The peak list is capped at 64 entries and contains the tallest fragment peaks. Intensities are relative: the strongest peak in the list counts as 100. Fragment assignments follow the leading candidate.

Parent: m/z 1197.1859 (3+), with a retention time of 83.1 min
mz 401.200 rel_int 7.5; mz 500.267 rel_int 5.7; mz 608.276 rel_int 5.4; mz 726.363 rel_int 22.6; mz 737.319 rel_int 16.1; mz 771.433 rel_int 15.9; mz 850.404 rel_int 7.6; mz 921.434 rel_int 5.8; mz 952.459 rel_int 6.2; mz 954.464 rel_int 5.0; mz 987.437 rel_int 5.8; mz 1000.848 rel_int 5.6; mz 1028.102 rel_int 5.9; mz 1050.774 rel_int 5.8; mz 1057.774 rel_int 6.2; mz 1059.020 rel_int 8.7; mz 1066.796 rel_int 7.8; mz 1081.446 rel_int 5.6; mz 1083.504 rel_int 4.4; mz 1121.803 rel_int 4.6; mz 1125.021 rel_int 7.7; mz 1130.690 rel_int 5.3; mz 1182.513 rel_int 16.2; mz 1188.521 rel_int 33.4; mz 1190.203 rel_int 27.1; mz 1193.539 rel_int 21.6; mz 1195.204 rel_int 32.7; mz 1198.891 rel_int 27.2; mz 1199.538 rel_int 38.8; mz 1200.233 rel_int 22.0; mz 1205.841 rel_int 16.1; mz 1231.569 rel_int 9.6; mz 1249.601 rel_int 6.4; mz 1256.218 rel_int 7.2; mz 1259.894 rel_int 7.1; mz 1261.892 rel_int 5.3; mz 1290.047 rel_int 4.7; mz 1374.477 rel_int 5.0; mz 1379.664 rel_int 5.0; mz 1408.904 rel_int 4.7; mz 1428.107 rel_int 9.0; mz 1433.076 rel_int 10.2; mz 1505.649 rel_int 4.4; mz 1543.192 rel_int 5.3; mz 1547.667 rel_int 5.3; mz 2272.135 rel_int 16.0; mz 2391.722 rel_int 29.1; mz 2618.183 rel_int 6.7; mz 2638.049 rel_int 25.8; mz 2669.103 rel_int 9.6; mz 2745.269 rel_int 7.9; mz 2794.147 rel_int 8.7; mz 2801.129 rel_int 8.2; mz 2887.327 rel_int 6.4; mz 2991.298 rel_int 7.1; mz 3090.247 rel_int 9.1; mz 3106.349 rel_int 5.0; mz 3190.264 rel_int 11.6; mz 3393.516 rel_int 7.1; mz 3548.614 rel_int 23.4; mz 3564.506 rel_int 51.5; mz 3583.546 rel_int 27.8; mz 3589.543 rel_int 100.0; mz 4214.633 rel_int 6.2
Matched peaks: 500.267 -> b5, 608.276 -> y5, 726.363 -> b7, 737.319 -> y6, 850.404 -> y7, 921.434 -> y8, 952.459 -> b9, 2638.049 -> y24, 2669.103 -> b25, 3090.247 -> y28
Plausible peptides:
1. VTDALPEPEPPGAM[+15.9949]AASEDEEEEEEALEAM[+15.9949]QSR 0.60

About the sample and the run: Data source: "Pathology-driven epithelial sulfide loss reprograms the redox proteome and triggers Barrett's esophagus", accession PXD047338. Organism(s): Homo sapiens. Sample details: material: esophageal biopsy. The digesting enzyme was trypsin. Mass spectrometer used: timsTOF Pro 2.